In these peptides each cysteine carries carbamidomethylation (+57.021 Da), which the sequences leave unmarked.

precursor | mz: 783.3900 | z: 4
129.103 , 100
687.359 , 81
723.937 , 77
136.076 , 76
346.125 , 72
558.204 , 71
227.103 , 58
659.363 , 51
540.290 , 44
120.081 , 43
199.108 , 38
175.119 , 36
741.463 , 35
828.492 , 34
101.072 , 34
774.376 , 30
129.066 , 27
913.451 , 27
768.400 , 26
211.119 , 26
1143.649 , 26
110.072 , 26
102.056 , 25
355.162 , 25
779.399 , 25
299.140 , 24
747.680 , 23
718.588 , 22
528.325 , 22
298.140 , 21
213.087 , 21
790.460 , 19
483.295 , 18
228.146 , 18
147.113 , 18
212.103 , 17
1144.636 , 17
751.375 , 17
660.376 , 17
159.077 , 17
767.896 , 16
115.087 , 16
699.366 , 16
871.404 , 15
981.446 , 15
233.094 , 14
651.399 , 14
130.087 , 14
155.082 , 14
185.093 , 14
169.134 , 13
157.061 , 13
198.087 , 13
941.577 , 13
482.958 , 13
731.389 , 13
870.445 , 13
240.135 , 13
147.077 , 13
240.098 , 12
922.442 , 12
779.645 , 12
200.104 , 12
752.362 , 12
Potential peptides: {"ARPSQFPEQSSSAQQN(+0.98)GSVSDISPVQAAKK": "65%", "ARPSQFPEQSSSAQ(+0.98)QNGSVSDISPVQAAKK": "10%", "ARPSQFPEQSSSAQQ(+0.98)NGSVSDISPVQAAKK": "10%", "ARPSQFPEQ(+0.98)SSSAQQNGSVSDISPVQAAKK": "5%"}
Taxon: Homo sapiens; Observed mass: 3129.531 Da
Marked peaks for the leading candidate:
129.103 , 100 y1-H2O
687.359 , 81 b6
723.937 , 77 ?
136.076 , 76 ?
346.125 , 72 ?
558.204 , 71 ?
227.103 , 58 ?
659.363 , 51 a6
540.290 , 44 b5
120.081 , 43 immonium F
199.108 , 38 ?
175.119 , 36 ?
741.463 , 35 y7
828.492 , 34 y8
101.072 , 34 immonium Q
774.376 , 30 ?
129.066 , 27 ?
913.451 , 27 b8
768.400 , 26 ?
211.119 , 26 b2-NH3
1143.649 , 26 y11
110.072 , 26 ?
102.056 , 25 immonium E
355.162 , 25 int PEQ
779.399 , 25 ?
299.140 , 24 ?
747.680 , 23 ?
718.588 , 22 ?
528.325 , 22 ?
298.140 , 21 ?
213.087 , 21 ?
790.460 , 19 ?
483.295 , 18 ?
228.146 , 18 b2
147.113 , 18 y1
212.103 , 17 ?
1144.636 , 17 ?
751.375 , 17 ?
660.376 , 17 ?
159.077 , 17 ?
767.896 , 16 ?
115.087 , 16 ?
699.366 , 16 ?
871.404 , 15 ?
981.446 , 15 ?
233.094 , 14 ?
651.399 , 14 ?
130.087 , 14 y1-NH3
155.082 , 14 ?
185.093 , 14 ?
169.134 , 13 ?
157.061 , 13 ?
198.087 , 13 ?
941.577 , 13 y9
482.958 , 13 ?
731.389 , 13 ?
870.445 , 13 y17-H2O^2+
240.135 , 13 ?
147.077 , 13 ?
240.098 , 12 ?
922.442 , 12 ?
779.645 , 12 ?
200.104 , 12 ?
752.362 , 12 ?

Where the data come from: Organism(s): Homo sapiens. Sample conditions: material: peripheral blood mononuclear cells; treatment: inflammatory stimulation plus dexamethasone; extract: nuclear proteins; method: Q Exactive LC-MS/MS. Digestion protease: trypsin. Tandem mass spectra were obtained by HCD.